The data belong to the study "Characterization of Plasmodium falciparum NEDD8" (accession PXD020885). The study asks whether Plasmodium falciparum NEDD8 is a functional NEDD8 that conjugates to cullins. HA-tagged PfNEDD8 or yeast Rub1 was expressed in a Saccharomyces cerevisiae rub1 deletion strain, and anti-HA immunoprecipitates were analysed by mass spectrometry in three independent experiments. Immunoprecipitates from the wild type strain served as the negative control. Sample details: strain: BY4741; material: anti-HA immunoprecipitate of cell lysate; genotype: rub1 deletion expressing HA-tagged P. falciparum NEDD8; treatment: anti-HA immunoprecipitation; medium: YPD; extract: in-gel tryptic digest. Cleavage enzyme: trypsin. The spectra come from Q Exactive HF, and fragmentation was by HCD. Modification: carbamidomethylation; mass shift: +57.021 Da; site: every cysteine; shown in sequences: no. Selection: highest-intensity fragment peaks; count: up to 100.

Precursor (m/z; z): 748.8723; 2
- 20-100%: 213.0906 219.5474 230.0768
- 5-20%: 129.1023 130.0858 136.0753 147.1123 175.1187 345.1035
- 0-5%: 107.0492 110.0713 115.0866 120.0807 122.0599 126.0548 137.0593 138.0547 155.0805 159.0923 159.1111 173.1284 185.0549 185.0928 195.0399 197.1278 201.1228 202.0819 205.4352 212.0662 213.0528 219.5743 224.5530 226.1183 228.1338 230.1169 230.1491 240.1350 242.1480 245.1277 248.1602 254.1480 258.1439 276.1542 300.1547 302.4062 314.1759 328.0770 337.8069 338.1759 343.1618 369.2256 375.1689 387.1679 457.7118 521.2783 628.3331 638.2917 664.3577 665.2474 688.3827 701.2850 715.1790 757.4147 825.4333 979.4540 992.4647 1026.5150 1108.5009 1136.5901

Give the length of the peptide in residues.
13 residues in total.

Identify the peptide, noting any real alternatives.
DNLQSNHGIELEK, near certain, 99%

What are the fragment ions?
immonium H	110.0713
y1-H2O	129.1023
y1-NH3	130.0858
y1	147.1123
a2	202.0819
b2-H2O	212.0662
b2-NH3	213.0528
b2	230.0768
y2-H2O	258.1439
y2	276.1542
internal-GIE	300.1547
b3	343.1618
y6	688.3827
y7	825.4333
b9	979.4540
y9	1026.5150
b10	1108.5009

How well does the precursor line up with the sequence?
That is an error of +2.2 ppm, since the calculated m/z is 748.8706.

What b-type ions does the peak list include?
b2, b3, b9 and b10.

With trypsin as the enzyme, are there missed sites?
None.